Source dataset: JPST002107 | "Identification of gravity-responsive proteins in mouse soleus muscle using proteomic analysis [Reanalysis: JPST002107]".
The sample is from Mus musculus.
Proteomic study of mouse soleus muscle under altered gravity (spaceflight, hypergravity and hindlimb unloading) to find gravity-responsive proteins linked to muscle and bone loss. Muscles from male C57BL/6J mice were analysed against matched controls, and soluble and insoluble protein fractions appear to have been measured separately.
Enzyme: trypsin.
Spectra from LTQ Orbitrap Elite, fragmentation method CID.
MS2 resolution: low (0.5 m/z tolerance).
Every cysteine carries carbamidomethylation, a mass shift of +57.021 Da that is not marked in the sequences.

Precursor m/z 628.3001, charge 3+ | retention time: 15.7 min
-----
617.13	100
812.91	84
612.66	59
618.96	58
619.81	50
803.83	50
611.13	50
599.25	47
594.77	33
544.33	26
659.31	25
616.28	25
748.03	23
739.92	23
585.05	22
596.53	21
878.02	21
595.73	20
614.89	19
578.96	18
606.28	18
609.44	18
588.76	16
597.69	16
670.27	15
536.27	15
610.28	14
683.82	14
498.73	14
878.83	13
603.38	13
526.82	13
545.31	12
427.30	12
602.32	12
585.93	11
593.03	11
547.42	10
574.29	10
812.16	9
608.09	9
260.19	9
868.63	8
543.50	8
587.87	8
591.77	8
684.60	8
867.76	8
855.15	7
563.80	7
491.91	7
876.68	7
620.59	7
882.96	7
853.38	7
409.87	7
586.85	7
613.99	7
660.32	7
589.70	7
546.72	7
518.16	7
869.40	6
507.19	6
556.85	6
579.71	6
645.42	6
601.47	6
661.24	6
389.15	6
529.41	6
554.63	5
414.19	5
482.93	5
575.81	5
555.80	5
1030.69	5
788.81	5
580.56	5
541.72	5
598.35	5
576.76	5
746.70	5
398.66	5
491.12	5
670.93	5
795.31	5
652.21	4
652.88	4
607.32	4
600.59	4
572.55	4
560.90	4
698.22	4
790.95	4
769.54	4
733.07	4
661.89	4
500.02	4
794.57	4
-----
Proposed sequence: MQEQKQQEGHDGGAALR, probability 0.99
Modified residues: none
Elemental formula: C75H123N27O28S
Calculated mass: 1881.8752 Da
Error: +1.8 ppm
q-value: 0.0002
Protein's organism: Mus musculus
Matched peaks: b2 at 260.19 | b3 at 389.15 | y9(2+) at 427.30 | y6 at 544.33 | y6+i at 545.31 | b10(2+) at 612.66 | b5 at 645.42 | y7 at 659.31 | y7+i at 660.32 | b11(2+) at 670.27 | y13(2+) at 683.82 | y14(2+) at 748.03 | y9 at 853.38